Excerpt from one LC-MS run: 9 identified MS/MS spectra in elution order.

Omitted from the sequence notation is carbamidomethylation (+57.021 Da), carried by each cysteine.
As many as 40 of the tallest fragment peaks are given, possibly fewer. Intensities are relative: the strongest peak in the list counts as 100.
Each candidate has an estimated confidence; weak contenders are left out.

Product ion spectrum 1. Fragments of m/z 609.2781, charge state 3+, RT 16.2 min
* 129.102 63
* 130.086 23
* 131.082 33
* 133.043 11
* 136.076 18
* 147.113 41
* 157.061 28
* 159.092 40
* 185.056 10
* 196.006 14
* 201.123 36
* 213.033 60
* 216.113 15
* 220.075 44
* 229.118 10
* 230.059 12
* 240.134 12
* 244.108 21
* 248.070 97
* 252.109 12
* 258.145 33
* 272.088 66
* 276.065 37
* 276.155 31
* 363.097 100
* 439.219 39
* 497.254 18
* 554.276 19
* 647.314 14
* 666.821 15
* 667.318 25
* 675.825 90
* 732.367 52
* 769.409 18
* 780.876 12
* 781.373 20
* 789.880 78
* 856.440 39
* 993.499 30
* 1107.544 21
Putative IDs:
1. SCDIGWNHSTTKYEK | 0.99
Modifications: only the fixed ones
Mass error: +1.3 ppm
Labelled peaks: y1 147.113; y2 276.155; y3 439.219; y6 769.409; y7 856.440; y8 993.499; y8(2+) 497.254; y9 1107.544; y9(2+) 554.276; y10(2+) 647.314; y11(2+) 675.825; y12(2+) 732.367; y13(2+) 789.880; b2 248.070; b3 363.097; y1-18 129.102; y1-17 130.086; y2-18 258.145; y11-18(2+) 666.821; y11-17(2+) 667.318; y13-18(2+) 780.876; y13-17(2+) 781.373; b2-18 230.059; a2 220.075; int(DI-28) 201.123; int(GW-28) 216.113; int(DI) 229.118; int(GW) 244.108; int(NH) 252.109; int(CD) 276.065; C(cam) immonium 133.043; Y immonium 136.076; W immonium 159.092

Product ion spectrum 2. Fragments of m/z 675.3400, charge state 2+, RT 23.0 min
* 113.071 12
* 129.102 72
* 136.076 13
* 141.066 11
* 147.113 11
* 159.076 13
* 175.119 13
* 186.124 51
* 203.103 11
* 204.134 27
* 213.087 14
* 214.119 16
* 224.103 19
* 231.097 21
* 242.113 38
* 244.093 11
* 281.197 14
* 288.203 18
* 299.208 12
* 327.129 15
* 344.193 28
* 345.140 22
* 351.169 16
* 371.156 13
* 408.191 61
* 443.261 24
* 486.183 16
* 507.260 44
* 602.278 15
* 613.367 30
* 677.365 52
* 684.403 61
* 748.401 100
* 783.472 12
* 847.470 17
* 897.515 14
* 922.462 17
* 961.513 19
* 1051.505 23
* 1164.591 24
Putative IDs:
1. ASTENVAGIVGM(ox)GK | 0.99
Modifications: oxidation on M12
Mass error: -0.2 ppm
Organism: Acetivibrio thermocellus
Labelled peaks: y1 147.113; y2 204.134; y3 351.169; y4 408.191; y5 507.260; y7 677.365; y8 748.401; y9 847.470; y10 961.513; b2 159.076; b6 602.278; y1-18 129.102; y4-64 344.193; y5-64 443.261; y7-64 613.367; y8-64 684.403; y9-64 783.472; y10-64 897.515; b2-18 141.066; b3-18 242.113; b4-18 371.156; b5-17 486.183; int(TE-28) 203.103; int(TE-18) 213.087; int(NV) 214.119; int(TE) 231.097; int(EN) 244.093; int(TEN-18) 327.129; int(TEN) 345.140
Probably mixed in: GKLEEQTFEIR (2+, m/z 675.36): y1 175.119; b2 186.124; y2 288.203; b3 299.208; y7 922.462; y8 1051.505; y9 1164.591

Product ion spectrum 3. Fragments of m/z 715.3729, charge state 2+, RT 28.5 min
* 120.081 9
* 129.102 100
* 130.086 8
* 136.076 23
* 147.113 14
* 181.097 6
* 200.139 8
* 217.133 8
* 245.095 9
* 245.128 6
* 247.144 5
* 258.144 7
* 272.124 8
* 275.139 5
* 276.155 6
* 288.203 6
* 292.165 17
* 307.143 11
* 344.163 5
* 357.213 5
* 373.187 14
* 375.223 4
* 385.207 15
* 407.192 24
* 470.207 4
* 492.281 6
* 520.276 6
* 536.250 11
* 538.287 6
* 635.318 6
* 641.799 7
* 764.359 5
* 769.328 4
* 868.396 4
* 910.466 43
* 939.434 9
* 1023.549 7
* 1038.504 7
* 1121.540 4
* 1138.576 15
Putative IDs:
1. YKDIPFQYVEK | 0.99
Modifications: none
Mass error: +1.6 ppm
Organism: Acetivibrio thermocellus
Labelled peaks: y1 147.113; y2 276.155; y3 375.223; y4 538.287; y7 910.466; y8 1023.549; y9 1138.576; b2 292.165; b3 407.192; b4 520.276; y1-18 129.102; y1-17 130.086; y2-18 258.144; y3-18 357.213; y9-17 1121.540; b2-17 275.139; a4 492.281; int(PF-28) 217.133; int(PF) 245.128; int(PFQ) 373.187; int(PFQY) 536.250; int(PFQYV) 635.318; int(PFQYVE) 764.359; F immonium 120.081; Y immonium 136.076

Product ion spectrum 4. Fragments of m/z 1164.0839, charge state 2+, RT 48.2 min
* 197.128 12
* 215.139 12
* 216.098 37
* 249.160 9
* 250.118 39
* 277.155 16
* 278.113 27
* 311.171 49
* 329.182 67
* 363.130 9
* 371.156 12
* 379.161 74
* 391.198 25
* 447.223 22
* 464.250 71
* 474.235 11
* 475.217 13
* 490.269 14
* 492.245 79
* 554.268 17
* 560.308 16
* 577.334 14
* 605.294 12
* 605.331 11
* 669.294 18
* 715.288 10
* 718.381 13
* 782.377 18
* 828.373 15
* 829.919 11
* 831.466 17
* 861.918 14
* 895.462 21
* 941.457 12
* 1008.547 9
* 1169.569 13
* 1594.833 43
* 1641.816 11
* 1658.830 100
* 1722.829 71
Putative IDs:
1. ITNYLPSGENTEILLDM(ox)M(ox)IK | 0.90
Modifications: oxidation on M17 and oxidation on M18
Mass error: +4.1 ppm
Organism: Acetivibrio thermocellus
Labelled peaks: y4 554.268; y5 669.294; y6 782.377; y7 895.462; y8 1008.547; y15 1722.829; y15(2+) 861.918; b2 215.139; b3 329.182; b4 492.245; b5 605.331; y4-64 490.269; y5-64 605.294; y6-64 718.381; y7-64 831.466; y15-64 1658.830; y15-64(2+) 829.919; b2-18 197.128; b3-18 311.171; b4-18 474.235; b4-17 475.217; a4 464.250; a5 577.334; int(TN) 216.098; int(YL-28) 249.160; int(NY-28) 250.118; int(YL) 277.155; int(NY) 278.113; int(PSGE) 371.156; int(TNY) 379.161; int(NYL) 391.198

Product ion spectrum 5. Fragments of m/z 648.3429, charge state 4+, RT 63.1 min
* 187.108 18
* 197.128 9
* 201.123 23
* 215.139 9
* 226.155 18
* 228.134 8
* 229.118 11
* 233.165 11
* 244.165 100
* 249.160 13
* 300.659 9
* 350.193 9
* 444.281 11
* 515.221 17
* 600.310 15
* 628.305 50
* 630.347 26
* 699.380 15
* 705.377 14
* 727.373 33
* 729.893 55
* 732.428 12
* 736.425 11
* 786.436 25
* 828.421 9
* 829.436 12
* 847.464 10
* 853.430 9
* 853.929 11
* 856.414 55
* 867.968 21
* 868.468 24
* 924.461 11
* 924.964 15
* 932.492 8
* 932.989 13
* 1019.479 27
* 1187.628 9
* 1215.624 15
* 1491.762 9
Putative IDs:
1. NDRELVEYITDRLTEIGESLPK | 0.90
Modifications: none
Mass error: +5.4 ppm
Organism: Coprothermobacter proteolyticus
Labelled peaks: y2 244.165; y4 444.281; y6 630.347; y13(2+) 729.893; y14(2+) 786.436; y15(2+) 867.968; y16(2+) 932.492; b4 515.221; b5 628.305; b6 727.373; b7 856.414; b8 1019.479; b15(2+) 924.461; y2-18 226.155; a5 600.310; a6 699.380; a7 828.421; int(IT-18) 197.128; int(SL) 201.123; int(IT) 215.139; int(VE) 229.118; y15(2+) 13C 868.468; b15(2+) 13C 924.964; y16(2+) 13C 932.989

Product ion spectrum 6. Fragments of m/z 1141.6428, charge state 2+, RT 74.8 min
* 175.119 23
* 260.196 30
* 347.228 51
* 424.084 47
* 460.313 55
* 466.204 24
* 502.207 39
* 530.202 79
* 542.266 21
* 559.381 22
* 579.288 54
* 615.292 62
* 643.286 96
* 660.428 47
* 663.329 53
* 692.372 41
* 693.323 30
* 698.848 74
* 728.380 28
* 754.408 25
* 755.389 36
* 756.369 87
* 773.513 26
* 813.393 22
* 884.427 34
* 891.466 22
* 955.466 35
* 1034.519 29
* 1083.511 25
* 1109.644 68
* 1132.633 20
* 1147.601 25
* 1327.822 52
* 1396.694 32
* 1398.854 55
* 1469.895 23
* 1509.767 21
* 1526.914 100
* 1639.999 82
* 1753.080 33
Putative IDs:
1. SM(ox)TGHLLGAAGAIEAIITVLSIK | 0.99
Modifications: oxidation on M2
Mass error: -0.2 ppm
Organism: Acetivibrio thermocellus
Labelled peaks: y2 260.196; y3 347.228; y4 460.313; y5 559.381; y6 660.428; y7 773.513; y13 1327.822; y14 1398.854; y15 1469.895; y16 1526.914; y17 1639.999; y18 1753.080; b5 530.202; b6 643.286; b7 756.369; b8 813.393; b9 884.427; b10 955.466; b12(2+) 542.266; b14(2+) 663.329; b15 1396.694; b15(2+) 698.848; b16 1509.767; b16(2+) 755.389; b5-64 466.204; b6-64 579.288; b7-64 692.372; b10-64 891.466; a5 502.207; a6 615.292; a7 728.380; precursor-64(2+) 1109.644; precursor-18(2+) 1132.633

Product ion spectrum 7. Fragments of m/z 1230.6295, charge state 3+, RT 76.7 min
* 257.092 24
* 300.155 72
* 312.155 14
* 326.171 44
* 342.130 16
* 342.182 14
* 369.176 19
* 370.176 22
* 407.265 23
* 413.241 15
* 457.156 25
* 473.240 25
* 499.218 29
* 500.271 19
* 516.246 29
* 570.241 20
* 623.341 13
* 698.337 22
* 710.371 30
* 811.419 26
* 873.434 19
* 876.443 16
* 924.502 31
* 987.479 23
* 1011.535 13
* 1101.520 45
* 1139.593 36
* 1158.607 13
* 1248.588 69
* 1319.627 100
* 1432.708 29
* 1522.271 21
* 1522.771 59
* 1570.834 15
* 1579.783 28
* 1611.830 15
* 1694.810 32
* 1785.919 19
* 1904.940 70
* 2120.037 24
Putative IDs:
1. GIELSFPEDDLKLISQPIDFIAFNNYSSEFIK | 0.99
Modifications: none
Mass error: +3.1 ppm
Organism: Acetivibrio thermocellus
Labelled peaks: y3 407.265; y5 623.341; y6 710.371; y8 987.479; y9 1101.520; y10 1248.588; y11 1319.627; y12 1432.708; y13 1579.783; y14 1694.810; y16 1904.940; y18 2120.037; y26(2+) 1522.271; b3 300.155; b4 413.241; b5 500.271; b8 873.434; b14 1570.834; b16 1785.919; int(PID) 326.171; int(PED) 342.130; int(PEDD) 457.156; int(PIDF) 473.240; int(PEDDL) 570.241; int(PEDDLK) 698.337; y26(2+) 13C 1522.771

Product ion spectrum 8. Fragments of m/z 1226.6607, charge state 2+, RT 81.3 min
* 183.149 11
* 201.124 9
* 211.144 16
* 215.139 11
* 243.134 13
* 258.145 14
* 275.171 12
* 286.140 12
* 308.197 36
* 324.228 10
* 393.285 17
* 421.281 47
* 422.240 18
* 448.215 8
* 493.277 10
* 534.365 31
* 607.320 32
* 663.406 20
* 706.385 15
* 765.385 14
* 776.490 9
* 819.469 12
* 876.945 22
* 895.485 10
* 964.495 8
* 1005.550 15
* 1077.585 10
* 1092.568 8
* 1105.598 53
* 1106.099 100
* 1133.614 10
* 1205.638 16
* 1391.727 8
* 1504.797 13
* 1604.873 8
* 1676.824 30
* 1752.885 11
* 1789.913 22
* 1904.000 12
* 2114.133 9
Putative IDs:
1. IEPPLIIGDEEIQWLVNAFQK | 0.99
Modifications: none
Mass error: +0.8 ppm
Organism: Coprothermobacter proteolyticus
Labelled peaks: y2 275.171; y3 422.240; y4 493.277; y5 607.320; y6 706.385; y7 819.469; y8 1005.550; y9 1133.614; y14 1676.824; y15 1789.913; y19(2+) 1105.598; b2 243.134; b6 663.406; b7 776.490; b10 1077.585; y2-17 258.145; a2 215.139; int(PL-28) 183.149; int(PL) 211.144; int(IGD) 286.140; int(PPL) 308.197; int(PLI) 324.228; int(PPLI) 421.281; int(PPLII) 534.365; y19(2+) 13C 1106.099

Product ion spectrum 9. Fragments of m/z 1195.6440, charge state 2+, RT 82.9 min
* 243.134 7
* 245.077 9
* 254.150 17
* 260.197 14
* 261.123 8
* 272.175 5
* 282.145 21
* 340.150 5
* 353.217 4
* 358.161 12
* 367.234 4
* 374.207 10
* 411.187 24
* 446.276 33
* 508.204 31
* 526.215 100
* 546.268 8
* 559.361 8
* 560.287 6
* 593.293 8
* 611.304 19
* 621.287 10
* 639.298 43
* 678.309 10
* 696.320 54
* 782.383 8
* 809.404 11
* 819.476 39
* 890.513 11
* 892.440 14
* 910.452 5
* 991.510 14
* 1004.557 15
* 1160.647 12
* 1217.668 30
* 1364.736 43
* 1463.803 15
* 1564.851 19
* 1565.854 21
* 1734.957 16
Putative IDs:
1. QGLEDIGLTVFGGVNAPYIWLK | 0.99
Modifications: none
Mass error: +2.2 ppm
Organism: Acetivibrio thermocellus
Labelled peaks: y2 260.197; y3 446.276; y4 559.361; y6 819.476; y7 890.513; y8 1004.557; y10 1160.647; y11 1217.668; y12 1364.736; y13 1463.803; y14 1564.851; y16 1734.957; b3-17 282.145; b4-17 411.187; b5-17 526.215; b6-17 639.298; b7-17 696.320; b8-17 809.404; b9-17 910.452; int(LE) 243.134; int(ED) 245.077; int(PY) 261.123; int(LED-18) 340.150; int(LED) 358.161; int(PYI) 374.207; int(PYIW) 560.287; y14 13C 1565.854

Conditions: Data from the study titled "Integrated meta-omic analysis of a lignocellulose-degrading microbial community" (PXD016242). Conditions of this sample: organism: SEM1b microbial consortium (Ruminiclostridium thermocellum, Coprothermobacter proteolyticus, Methanothermobacter thermautotrophicus and others); material: cells from culture; medium: spruce cellulose medium; time: 23 h. Proteins were proteolysed with trypsin. Mass spectrometer: Q Exactive. Fragmentation method: HCD.